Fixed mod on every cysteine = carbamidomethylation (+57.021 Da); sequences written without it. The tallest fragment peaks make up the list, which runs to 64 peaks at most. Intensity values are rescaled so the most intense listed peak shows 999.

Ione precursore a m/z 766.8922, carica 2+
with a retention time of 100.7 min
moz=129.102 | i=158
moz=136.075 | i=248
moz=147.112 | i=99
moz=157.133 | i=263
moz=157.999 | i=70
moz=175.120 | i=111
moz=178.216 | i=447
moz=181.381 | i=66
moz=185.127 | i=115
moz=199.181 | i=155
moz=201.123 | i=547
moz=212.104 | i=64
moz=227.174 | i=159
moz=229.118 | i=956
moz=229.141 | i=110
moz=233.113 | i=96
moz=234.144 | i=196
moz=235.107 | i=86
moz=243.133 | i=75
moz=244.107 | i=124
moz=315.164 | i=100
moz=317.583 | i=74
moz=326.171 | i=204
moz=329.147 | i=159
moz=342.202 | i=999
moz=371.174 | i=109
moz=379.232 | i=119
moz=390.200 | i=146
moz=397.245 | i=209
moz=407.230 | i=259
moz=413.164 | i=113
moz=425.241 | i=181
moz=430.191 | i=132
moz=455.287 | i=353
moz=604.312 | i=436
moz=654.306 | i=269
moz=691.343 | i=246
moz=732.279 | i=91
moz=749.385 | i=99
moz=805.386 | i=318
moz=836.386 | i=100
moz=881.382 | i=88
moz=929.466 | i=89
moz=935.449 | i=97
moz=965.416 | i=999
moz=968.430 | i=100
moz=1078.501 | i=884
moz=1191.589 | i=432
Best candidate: DLLLLCNSPCISK - 99%
Modified residues: only the fixed ones | Precursor error: -2.6 ppm | Matched intensity: 62% | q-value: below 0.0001 | From protein: Calcium/manganese antiporter SLC30A10 (SLC30A10, Q6XR72) | Residues: 395-407 | Observed mass: 1531.770 Da
Peak identities:
129.102 y1-H2O
147.112 y1
199.181 internal-LL-CO
201.123 a2
227.174 internal-LL
229.118 b2
234.144 y2
342.202 b3
371.174 internal-PCI
455.287 b4
604.312 y5
691.343 y6
805.386 y7
929.466 b8
965.416 y8
1078.501 y9
1191.589 y10

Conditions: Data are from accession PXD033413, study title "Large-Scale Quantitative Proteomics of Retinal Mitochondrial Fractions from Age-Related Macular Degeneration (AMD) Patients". The sample originates from Homo sapiens. Sample details: material: retinal pigment epithelium, organelle-enriched fraction; clinical group: no AMD (Minnesota Grading System stage 1). The proteins underwent trypsin digestion. Mass spectrometer used: Orbitrap Fusion Lumos.